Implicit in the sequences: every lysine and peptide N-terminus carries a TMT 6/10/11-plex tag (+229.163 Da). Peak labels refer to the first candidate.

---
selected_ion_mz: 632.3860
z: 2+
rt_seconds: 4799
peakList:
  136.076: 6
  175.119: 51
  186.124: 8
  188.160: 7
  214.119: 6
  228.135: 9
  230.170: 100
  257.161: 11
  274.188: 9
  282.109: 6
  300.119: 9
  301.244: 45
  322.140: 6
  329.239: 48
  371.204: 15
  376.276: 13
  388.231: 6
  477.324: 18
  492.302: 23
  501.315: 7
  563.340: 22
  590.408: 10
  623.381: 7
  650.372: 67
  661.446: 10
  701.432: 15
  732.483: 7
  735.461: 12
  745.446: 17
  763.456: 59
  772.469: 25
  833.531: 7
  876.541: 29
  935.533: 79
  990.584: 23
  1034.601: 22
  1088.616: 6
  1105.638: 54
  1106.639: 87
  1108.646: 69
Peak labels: 175.12 y1 +R, 274.19 y2 +V, 388.23 y3 +N, 501.32 y4 +L, 701.43 y6 +SI, 772.47 y7 +A, 935.53 y8 +Y, 329.24 b1 +V, 492.30 b2 +Y, 563.34 b3 +A, 650.37 b4 +S, 763.46 b5 +I, 876.54 b6 +L, 990.58 b7 +N, 257.16 y2-NH3, 371.20 y3-NH3, 745.45 b5-H2O, 301.24 a1, 735.46 a5, 623.38 precursor-H2O++, 186.12 internal NV-CO, 214.12 internal NV, 228.14 internal LN, 322.14 internal YAS, 136.08 immonium Y, 230.17 intact tag
Call: VYASILNVR
Probability: 0.99
Modifications: only the fixed ones
Chemical formula: C55[13C]4H99N14[15N]O15
Precursor error: +2.0 ppm
Share of listed intensity explained: 68%
Bonds covered: 8 of 8
Precursor neutral mass: 1262.757 Da

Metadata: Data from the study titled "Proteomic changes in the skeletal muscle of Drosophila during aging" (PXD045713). The sample comes from Drosophila melanogaster. Sample details: run type: fraction series; strain: w1118; material: thorax (skeletal muscle), male; mixed conditions: age 1 week and 8 weeks; fraction: 12. Digestion was done with trypsin. Mass spectrometer Orbitrap Fusion, fragmentation HCD.